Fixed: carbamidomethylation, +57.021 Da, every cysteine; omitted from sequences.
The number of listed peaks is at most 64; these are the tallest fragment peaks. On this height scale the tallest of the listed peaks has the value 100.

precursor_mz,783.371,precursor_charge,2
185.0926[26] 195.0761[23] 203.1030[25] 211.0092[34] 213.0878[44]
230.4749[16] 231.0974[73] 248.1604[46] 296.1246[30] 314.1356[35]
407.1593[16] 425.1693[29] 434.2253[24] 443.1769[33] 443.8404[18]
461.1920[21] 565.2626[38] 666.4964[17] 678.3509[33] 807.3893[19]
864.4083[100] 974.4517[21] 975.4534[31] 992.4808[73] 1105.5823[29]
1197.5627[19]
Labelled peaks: a2 at 203.10, b2-H2O at 213.09, b2 at 231.10, y2 at 248.16, b3-H2O at 314.14, y4 at 434.23, b4-H2O at 443.18, b4 at 461.19, y5 at 565.26, y6 at 678.35, y7 at 807.39, y8 at 864.41, y9-H2O at 974.45, y9-NH3 at 975.45, y9 at 992.48
Interpretation: ETTEIQGEIMGETK
Confidence: 99%
Intensity explained: 71%

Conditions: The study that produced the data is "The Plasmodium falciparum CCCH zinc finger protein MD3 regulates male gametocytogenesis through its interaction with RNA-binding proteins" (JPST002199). Conditions of this sample: organism: Plasmodium falciparum. Digested with trypsin. These are HCD spectra.